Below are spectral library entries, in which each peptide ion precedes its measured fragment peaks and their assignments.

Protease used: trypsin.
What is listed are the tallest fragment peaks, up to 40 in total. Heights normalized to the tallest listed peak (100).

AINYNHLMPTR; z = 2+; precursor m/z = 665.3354
157.135, 7.4% = a2; 175.117, 5.1% = y1; 185.133, 3.3%; 199.112, 1.6%; 235.111, 1.7%; 242.162, 1.7%
250.118, 2.3%; 252.113, 3.0%; 256.112, 1.9%; 299.177, 5.6% = b3; 357.231, 1.5%; 373.214, 13.9% = y3
387.216, 1.2%; 392.163, 1.8%; 434.229, 2.8%; 436.230, 1.6%; 459.268, 7.2%; 488.261, 2.1%
494.354, 2.2%; 501.229, 2.0%; 504.252, 15.2% = y4; 564.767, 3.5% = y9-NH3^2; 567.802, 1.2%; 573.275, 9.2% = y9^2
573.787, 3.2%; 617.346, 18.5% = y5; 668.442, 100.0%; 671.351, 44.0%; 713.345, 13.4% = b6; 719.363, 1.5%
754.408, 30.7% = y6; 809.374, 4.6%; 826.400, 14.2%; 838.195, 1.8%; 858.442, 1.4%; 868.446, 28.7% = y7
1031.506, 14.7% = y8; 1058.464, 2.0%; 1068.519, 1.7%; 1145.539, 25.9% = y9
Confidence: 99%